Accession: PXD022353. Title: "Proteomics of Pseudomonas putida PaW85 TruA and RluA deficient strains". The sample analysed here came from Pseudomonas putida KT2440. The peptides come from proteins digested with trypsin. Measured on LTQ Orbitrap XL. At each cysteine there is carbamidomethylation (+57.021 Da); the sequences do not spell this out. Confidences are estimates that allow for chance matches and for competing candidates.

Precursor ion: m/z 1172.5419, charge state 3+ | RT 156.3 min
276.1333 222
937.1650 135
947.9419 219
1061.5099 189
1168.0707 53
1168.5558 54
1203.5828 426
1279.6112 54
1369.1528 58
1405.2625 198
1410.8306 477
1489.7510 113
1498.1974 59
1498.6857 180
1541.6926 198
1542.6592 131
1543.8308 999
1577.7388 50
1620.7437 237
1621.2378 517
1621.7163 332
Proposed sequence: FQSASGSDCGIANVNIGTSGAEIGGAFGGEKETGGGR (prob. 60%)
Assignments:
y35^2+ 13C: 1621.2378
y26^2+: 1203.5828
b16: 1621.7163
y35^2+: 1620.7437
b2: 276.1333
y21^2+: 947.9419
y33^2+: 1541.6926
y23^2+: 1061.5099
y32^2+: 1498.1974
y14: 1279.6112
y25^2+: 1168.0707